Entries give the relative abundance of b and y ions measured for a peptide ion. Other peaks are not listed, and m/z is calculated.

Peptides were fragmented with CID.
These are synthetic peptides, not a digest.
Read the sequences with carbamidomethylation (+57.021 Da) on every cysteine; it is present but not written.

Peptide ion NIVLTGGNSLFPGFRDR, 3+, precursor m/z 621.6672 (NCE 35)
mz:228.134 ab:8 [b(2)]
mz:327.203 ab:9 [b(3)]
mz:374.198 ab:1 [y(6) 2+]
mz:440.287 ab:4 [b(4)]
mz:447.733 ab:1 [y(7) 2+]
mz:541.334 ab:4 [b(5)]
mz:633.323 ab:3 [y(11) 2+]
mz:661.834 ab:17 [y(12) 2+]
mz:712.357 ab:20 [y(13) 2+]
mz:769.420 ab:36 [b(8)]
mz:818.434 ab:100 [y(15) 2+]

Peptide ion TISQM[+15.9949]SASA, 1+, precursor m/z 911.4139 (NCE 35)
mz:482.192 ab:18 [y(5)]
mz:577.265 ab:18 [b(5)]
mz:610.250 ab:18 [y(6)]
mz:664.297 ab:25 [b(6)]
mz:697.282 ab:100 [y(7)]
mz:735.334 ab:77 [b(7)]
mz:822.366 ab:57 [b(8)]

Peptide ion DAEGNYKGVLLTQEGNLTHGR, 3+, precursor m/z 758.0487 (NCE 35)
mz:232.140 ab:3 [y(2)]
mz:292.169 ab:3 [y(5) 2+]
mz:316.114 ab:3 [b(3)]
mz:349.191 ab:1 [y(6) 2+]
mz:369.199 ab:30 [y(3)]
mz:373.135 ab:4 [b(4)]
mz:377.701 ab:11 [y(7) 2+]
mz:389.672 ab:4 [b(7) 2+]
mz:418.183 ab:3 [b(8) 2+]
mz:442.223 ab:4 [y(8) 2+]
mz:467.717 ab:3 [b(9) 2+]
mz:470.247 ab:73 [y(4)]
mz:487.178 ab:7 [b(5)]
mz:506.252 ab:13 [y(9) 2+]
mz:524.259 ab:13 [b(10) 2+]
mz:556.776 ab:44 [y(10) 2+]
mz:580.801 ab:23 [b(11) 2+]
mz:583.331 ab:26 [y(5)]
mz:613.318 ab:33 [y(11) 2+]
mz:631.325 ab:16 [b(12) 2+]
mz:650.242 ab:26 [b(6)]
mz:669.860 ab:26 [y(12) 2+]
mz:695.354 ab:36 [b(13) 2+]
mz:697.374 ab:43 [y(6)]
mz:719.394 ab:54 [y(13) 2+]
mz:747.905 ab:31 [y(14) 2+]
mz:754.395 ab:9 [y(7)]
mz:788.386 ab:16 [b(15) 2+]
mz:811.952 ab:100 [y(15) 2+]
mz:835.358 ab:19 [b(8)]
mz:845.408 ab:9 [b(16) 2+]
mz:883.438 ab:74 [y(8)]
mz:893.484 ab:37 [y(16) 2+]
mz:901.950 ab:53 [b(17) 2+]
mz:934.427 ab:43 [b(9)]
mz:950.505 ab:30 [y(17) 2+]
mz:952.473 ab:16 [b(18) 2+]
mz:979.016 ab:99 [y(18) 2+]
mz:1011.497 ab:51 [y(9)]
mz:1021.003 ab:39 [b(19) 2+]
mz:1043.537 ab:61 [y(19) 2+]
mz:1047.510 ab:33 [b(10)]
mz:1049.514 ab:11 [b(20) 2+]
mz:1079.056 ab:10 [y(20) 2+]
mz:1112.544 ab:37 [y(10)]
mz:1160.595 ab:50 [b(11)]
mz:1225.628 ab:11 [y(11)]
mz:1261.642 ab:16 [b(12)]
mz:1389.701 ab:6 [b(13)]
mz:1494.802 ab:1 [y(14)]
mz:1518.743 ab:7 [b(14)]
mz:1575.765 ab:1 [b(15)]

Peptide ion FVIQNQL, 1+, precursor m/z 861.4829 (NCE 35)
mz:247.144 ab:2 [b(2)]
mz:260.160 ab:1 [y(2)]
mz:360.228 ab:5 [b(3)]
mz:374.203 ab:15 [y(3)]
mz:488.287 ab:16 [b(4)]
mz:502.262 ab:30 [y(4)]
mz:602.330 ab:44 [b(5)]
mz:615.346 ab:53 [y(5)]
mz:714.414 ab:6 [y(6)]
mz:730.388 ab:100 [b(6)]

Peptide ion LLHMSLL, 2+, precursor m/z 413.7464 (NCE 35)
mz:132.102 ab:27 [y(1)]
mz:227.175 ab:2 [b(2)]
mz:245.186 ab:7 [y(2)]
mz:300.662 ab:2 [y(5) 2+]
mz:332.218 ab:2 [y(3)]
mz:348.199 ab:11 [b(6) 2+]
mz:364.234 ab:7 [b(3)]
mz:463.258 ab:4 [y(4)]
mz:495.275 ab:4 [b(4)]
mz:582.307 ab:16 [b(5)]
mz:600.317 ab:4 [y(5)]
mz:695.391 ab:100 [b(6)]
mz:713.401 ab:2 [y(6)]